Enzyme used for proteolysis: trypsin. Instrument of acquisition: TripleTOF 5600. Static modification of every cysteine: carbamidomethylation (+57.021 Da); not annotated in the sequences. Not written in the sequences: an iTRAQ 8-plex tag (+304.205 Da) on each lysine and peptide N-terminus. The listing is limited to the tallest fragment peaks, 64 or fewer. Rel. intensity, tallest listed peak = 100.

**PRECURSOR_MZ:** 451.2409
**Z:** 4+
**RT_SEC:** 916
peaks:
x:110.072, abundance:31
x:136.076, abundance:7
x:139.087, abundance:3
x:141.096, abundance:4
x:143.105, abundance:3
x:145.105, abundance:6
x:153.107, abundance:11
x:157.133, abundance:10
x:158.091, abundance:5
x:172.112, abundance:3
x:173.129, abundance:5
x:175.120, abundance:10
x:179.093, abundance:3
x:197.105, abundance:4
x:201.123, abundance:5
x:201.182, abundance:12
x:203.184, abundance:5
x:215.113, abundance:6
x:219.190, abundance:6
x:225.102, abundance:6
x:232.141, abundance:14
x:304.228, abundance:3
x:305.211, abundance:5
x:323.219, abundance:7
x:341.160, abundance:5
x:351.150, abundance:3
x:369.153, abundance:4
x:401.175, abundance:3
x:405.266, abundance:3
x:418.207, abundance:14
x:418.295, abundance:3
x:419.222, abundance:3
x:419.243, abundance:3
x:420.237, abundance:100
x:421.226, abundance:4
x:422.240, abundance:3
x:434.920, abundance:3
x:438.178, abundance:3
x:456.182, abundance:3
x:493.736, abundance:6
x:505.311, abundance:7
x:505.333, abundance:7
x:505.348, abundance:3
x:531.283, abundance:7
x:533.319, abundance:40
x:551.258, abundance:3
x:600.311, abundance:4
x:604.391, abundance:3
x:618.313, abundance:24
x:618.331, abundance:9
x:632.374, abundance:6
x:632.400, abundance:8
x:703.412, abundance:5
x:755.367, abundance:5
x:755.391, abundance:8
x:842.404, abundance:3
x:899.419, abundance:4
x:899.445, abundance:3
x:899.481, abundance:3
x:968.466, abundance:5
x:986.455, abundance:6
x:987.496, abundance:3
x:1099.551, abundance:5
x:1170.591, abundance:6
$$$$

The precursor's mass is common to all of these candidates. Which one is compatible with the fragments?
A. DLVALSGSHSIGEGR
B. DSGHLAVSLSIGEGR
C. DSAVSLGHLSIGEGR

Choice A, DLVALSGSHSIGEGR. b and y ion matches: 15 for A, 6 for B and 6 for C.

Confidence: 99%
Peak labels: 110.072 (imm H) | 158.091 (y1-NH3) | 173.129 (internal LS-CO) | 175.120 (y1) | 201.123 (internal LS) | 215.113 (y2-NH3) | 232.141 (y2) | 305.211 (cleaved tag) | 369.153 (internal SGSH) | 401.175 (y4-NH3) | 418.207 (y4) | 420.237 (b1) | 493.736 (y10++) | 505.333 (a2) | 531.283 (y5) | 533.319 (b2) | 600.311 (y6-H2O) | 604.391 (a3) | 618.313 (y6) | 632.400 (b3) | 755.391 (y7) | 842.404 (y8) | 899.445 (y9) | 968.466 (y10-H2O) | 986.455 (y10) | 1099.551 (y11) | 1170.591 (y12)